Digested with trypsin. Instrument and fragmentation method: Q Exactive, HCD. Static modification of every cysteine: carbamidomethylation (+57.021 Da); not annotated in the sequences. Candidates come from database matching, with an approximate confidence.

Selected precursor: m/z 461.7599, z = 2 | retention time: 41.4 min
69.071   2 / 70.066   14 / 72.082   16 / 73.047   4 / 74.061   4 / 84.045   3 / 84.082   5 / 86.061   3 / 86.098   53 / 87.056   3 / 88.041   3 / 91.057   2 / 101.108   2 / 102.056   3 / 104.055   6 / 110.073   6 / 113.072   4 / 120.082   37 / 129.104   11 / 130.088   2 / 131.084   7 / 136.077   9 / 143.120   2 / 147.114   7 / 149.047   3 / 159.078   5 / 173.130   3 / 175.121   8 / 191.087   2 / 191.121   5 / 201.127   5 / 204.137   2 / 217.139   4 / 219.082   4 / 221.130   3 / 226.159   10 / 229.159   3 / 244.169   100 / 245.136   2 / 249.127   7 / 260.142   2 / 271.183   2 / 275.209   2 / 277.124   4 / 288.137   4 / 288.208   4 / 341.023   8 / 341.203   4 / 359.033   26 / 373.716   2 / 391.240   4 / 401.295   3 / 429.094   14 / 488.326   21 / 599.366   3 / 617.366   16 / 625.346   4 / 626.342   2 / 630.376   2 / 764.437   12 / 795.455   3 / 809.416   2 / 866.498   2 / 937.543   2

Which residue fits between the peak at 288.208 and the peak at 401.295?
Spacing 113.087 -> leucine or isoleucine (L/I), residue mass 113.084.

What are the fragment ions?
175.121 is y1 +R, 288.208 is y2 +L, 401.295 is y3 +I, 488.326 is y4 +S, 617.366 is y5 +E, 764.437 is y6 +F, 159.078 is b2 +GT, 271.183 is y2-NH3, 599.366 is y5-H2O, 373.716 is y6-H2O^2, 288.137 is b3-H2O, 131.084 is a2, 74.061 is Imm-T, 84.045 is Imm-E-H2O, 86.098 is Imm-L/I, 102.056 is Imm-E, 120.082 is Imm-F

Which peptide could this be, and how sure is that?
GTFESILR (confidence 99%)

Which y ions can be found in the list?
y1, y2, y3, y4, y5 and y6.

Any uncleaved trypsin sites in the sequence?
There are none.

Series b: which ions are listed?
b2.

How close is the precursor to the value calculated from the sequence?
The calculated m/z equals 461.7533; accordingly, the error equals +14.4 ppm.